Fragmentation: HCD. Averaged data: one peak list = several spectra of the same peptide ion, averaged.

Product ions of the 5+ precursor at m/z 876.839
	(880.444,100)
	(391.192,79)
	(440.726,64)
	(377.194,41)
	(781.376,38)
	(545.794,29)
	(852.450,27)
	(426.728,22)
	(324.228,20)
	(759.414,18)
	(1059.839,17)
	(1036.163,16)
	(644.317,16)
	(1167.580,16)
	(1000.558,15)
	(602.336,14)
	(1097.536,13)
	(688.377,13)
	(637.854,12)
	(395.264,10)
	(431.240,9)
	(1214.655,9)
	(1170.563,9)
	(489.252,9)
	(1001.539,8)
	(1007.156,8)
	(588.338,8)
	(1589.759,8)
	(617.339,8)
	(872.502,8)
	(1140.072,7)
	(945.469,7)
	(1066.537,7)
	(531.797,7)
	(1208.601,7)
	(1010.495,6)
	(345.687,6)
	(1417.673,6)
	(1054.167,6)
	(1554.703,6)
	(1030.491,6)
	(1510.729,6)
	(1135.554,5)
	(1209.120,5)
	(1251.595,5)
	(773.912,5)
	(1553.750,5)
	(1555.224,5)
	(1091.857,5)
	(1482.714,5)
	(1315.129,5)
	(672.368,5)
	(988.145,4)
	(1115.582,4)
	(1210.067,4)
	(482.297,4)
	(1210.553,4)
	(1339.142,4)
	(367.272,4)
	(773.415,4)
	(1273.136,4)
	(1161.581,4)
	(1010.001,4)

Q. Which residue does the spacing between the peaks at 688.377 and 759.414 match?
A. The match is alanine (A): gap 71.037, residue mass 71.037.

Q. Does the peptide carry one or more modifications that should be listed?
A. Yes, specifically carbamidomethylation on C5.

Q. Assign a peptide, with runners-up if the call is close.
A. VREVC[Carbamidomethyl]HVPLIASGGAGTMEHFLEAFRDADVDGALAASVFHK (99%)

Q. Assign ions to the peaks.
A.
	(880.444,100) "b7"
	(391.192,79) "b6²⁺"
	(440.726,64) "b7²⁺"
	(377.194,41) "n/a"
	(781.376,38) "b6"
	(545.794,29) "b9²⁺"
	(852.450,27) "a7"
	(426.728,22) "n/a"
	(324.228,20) "int(PLI)"
	(759.414,18) "y7"
	(1059.839,17) "y31³⁺"
	(1036.163,16) "y30³⁺"
	(644.317,16) "b5"
	(1167.580,16) "y34³⁺"
	(1000.558,15) "y10"
	(602.336,14) "b10²⁺"
	(1097.536,13) "y32³⁺"
	(688.377,13) "y6"
	(637.854,12) "b11²⁺"
	(395.264,10) "int(PLIA)"
	(431.240,9) "y3"
	(1214.655,9) "y12"
	(1170.563,9) "n/a"
	(489.252,9) "b8²⁺"
	(1001.539,8) "n/a"
	(1007.156,8) "y29³⁺"
	(588.338,8) "n/a"
	(1589.759,8) "n/a"
	(617.339,8) "y5"
	(872.502,8) "y8"
	(1140.072,7) "y21²⁺"
	(945.469,7) "y18²⁺"
	(1066.537,7) "y20²⁺"
	(531.797,7) "n/a"
	(1208.601,7) "y22²⁺"
	(1010.495,6) "y19²⁺ M+1"
	(345.687,6) "n/a"
	(1417.673,6) "y26²⁺"
	(1054.167,6) "n/a"
	(1554.703,6) "n/a"
	(1030.491,6) "n/a"
	(1510.729,6) "n/a"
	(1135.554,5) "n/a"
	(1209.120,5) "y22²⁺ M+1"
	(1251.595,5) "n/a"
	(773.912,5) "b15²⁺"
	(1553.750,5) "y30²⁺"
	(1555.224,5) "n/a"
	(1091.857,5) "n/a"
	(1482.714,5) "n/a"
	(1315.129,5) "n/a"
	(672.368,5) "b12-H2O²⁺"
	(988.145,4) "y28³⁺"
	(1115.582,4) "y11"
	(1210.067,4) "n/a"
	(482.297,4) "int(PLIAS)"
	(1210.553,4) "n/a"
	(1339.142,4) "n/a"
	(367.272,4) "n/a"
	(773.415,4) "n/a"
	(1273.136,4) "y23²⁺"
	(1161.581,4) "n/a"
	(1010.001,4) "y19²⁺"

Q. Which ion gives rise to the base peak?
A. The identity of the m/z 880.444 peak is b7: the first 7 residues (VREVCHV), charge 1+.

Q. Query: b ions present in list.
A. b5, b6, b7, b8, b9, b10, b11 and b15.